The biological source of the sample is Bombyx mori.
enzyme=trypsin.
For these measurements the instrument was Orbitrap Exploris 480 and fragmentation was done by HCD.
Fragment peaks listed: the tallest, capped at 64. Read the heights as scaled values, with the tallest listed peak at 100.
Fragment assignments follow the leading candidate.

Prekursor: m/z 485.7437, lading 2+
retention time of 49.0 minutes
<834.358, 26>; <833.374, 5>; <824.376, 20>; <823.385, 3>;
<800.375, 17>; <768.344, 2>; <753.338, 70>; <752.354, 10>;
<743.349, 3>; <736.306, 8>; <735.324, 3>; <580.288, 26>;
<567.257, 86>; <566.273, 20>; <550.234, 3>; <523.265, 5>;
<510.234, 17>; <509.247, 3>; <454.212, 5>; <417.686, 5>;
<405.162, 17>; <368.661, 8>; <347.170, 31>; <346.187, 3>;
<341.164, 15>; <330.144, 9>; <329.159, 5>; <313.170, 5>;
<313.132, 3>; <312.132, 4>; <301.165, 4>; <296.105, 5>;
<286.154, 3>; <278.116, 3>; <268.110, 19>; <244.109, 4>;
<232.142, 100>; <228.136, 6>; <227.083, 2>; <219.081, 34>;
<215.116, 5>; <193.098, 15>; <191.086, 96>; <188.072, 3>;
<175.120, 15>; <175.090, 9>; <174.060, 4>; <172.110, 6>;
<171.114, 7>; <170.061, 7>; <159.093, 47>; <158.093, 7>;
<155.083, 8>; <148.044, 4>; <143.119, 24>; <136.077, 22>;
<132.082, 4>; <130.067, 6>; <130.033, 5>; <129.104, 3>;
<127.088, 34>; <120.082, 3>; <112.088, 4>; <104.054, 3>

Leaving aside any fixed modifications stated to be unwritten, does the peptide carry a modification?
No reportable modification.

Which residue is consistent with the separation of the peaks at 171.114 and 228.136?
The distance between the peaks is 57.022, which fits the residue mass of glycine (G), 57.021.

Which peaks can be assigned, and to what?
  112.088 Imm-R-NH3
  136.077 Imm-Y
  143.119 a2
  158.093 y1-NH3
  171.114 b2
  175.120 y1
  215.116 y2-NH3
  228.136 b3
  232.142 y2
  278.116 int. GYG
  286.154 y3-NH3
  523.265 y5
  580.288 y6
  743.349 y7
  800.375 y8

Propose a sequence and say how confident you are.
1. GLGYGGYAGR [99%]

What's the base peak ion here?
m/z 232.142 is due to y2, that is, the last 2 residues (GR), charge 1+.